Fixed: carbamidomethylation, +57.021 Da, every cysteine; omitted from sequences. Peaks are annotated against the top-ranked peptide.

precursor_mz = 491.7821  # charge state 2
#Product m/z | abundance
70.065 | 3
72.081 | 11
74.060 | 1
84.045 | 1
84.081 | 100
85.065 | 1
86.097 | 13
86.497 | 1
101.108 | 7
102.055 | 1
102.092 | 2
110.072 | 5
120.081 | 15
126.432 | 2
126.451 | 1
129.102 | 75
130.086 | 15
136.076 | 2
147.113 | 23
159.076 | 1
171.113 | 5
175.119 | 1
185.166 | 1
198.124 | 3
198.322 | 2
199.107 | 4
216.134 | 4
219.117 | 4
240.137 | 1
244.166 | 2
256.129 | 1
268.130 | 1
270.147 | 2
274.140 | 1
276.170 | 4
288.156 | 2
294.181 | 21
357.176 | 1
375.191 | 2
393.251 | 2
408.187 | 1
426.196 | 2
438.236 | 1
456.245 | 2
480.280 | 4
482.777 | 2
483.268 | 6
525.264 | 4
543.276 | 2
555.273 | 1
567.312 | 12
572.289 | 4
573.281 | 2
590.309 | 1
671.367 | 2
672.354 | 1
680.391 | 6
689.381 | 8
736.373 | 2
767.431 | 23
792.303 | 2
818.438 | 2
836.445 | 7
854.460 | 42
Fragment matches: 72.081 V immonium; 84.081 K-NH3 immonium; 86.097 L/I immonium; 101.108 a1; 120.081 F immonium; 129.102 y1-H2O; 130.086 y1-NH3; 147.113 y1; 198.124 b2-H2O; 199.107 b2-NH3; 216.134 b2; 256.129 internal SSV-H2O; 270.147 internal SSI-H2O; 274.140 internal SSV; 276.170 y2-H2O; 288.156 internal SSI; 294.181 y2; 393.251 y3; 480.280 y4; 482.777 precursor-H2O++; 483.268 precursor-NH3++; 567.312 y5; 573.281 b6-NH3; 590.309 b6; 671.367 b7-H2O; 672.354 b7-NH3; 680.391 y6; 689.381 b7; 767.431 y7; 818.438 b8-H2O; 836.445 b8; 854.460 y8
Best hit: KSSISSVFK
Confidence: 0.99
Modifications: none | Calculated monoisotopic mass: 981.5495 Da | Mass error: +0.2 ppm | Matched intensity: 87% | Source protein: Uncharacterized protein (SMACR_03978, A0A8S9A0S3) | Organism: Sordaria macrospora | Measured neutral mass: 981.550 Da | Order not shown by the fragments: none

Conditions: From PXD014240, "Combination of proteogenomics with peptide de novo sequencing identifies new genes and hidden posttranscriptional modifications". Material from Sordaria macrospora was analysed. The sample: strain: R19027 (wild type); genotype: wild type; genome: PRJNA391581; material: mycelium; time: 7 days; medium: BMM liquid medium; method: trypsin digestion, pH 8. Digestion: trypsin.